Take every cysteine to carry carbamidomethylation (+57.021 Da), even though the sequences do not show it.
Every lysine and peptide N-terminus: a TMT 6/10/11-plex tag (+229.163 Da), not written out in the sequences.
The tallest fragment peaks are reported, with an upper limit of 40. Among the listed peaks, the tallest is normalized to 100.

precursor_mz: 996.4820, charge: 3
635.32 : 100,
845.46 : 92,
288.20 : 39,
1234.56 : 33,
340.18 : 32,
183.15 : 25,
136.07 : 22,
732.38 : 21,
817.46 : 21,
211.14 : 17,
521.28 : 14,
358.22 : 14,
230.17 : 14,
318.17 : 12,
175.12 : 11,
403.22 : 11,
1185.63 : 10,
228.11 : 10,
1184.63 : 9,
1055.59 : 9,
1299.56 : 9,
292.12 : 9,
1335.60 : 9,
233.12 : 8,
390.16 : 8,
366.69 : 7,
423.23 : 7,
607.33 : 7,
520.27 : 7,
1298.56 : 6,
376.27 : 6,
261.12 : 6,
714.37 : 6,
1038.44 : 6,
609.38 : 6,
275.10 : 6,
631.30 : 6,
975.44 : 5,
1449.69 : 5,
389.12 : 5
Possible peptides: {"QYNPLPIEYQLTPYEMLM[Oxidation]DDIR": 0.55, "QYNPLPIEYQLTPYEM[Oxidation]LMDDIR": 0.45}
The fragments leave the site open.
Protein: Protein spire homolog 1 (Spire1, Q52KF3)
Protein positions: 135-156
Protein's organism: Mus musculus
Measured neutral mass: 2986.424 Da
Ion assignments for the first candidate: Y immonium at 136.07, y1 at 175.12, internal PL-28 at 183.15, internal PL at 211.14, cleaved tag at 230.17, internal PY-28 at 233.12, internal PY at 261.12, y2 at 288.20, internal YQ at 292.12, internal PIE at 340.18, b1 at 358.22, internal PYE at 390.16, y3 at 403.22, b2 at 521.28, a3 at 607.33, internal PIEYQ at 631.30, b3 at 635.32, b4-18 at 714.37, b4 at 732.38, a5 at 817.46, b5 at 845.46, y8 at 1038.44, b7 at 1055.59, b8 at 1184.63, b8 iso1 at 1185.63, y10-64 at 1234.56, y10 at 1298.56, y10 iso1 at 1299.56, y11-64 at 1335.60

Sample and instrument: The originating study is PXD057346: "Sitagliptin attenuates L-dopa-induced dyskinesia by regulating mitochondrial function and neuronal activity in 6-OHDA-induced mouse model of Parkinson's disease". The sample comes from Mus musculus. Sample conditions: run type: fraction series; material: striatum; mixed conditions: vehicle + L-dopa and sitagliptin + L-dopa; fraction: fraction 01. The digest was prepared with trypsin. The spectra come from Orbitrap Exploris 240, and fragmentation was by HCD.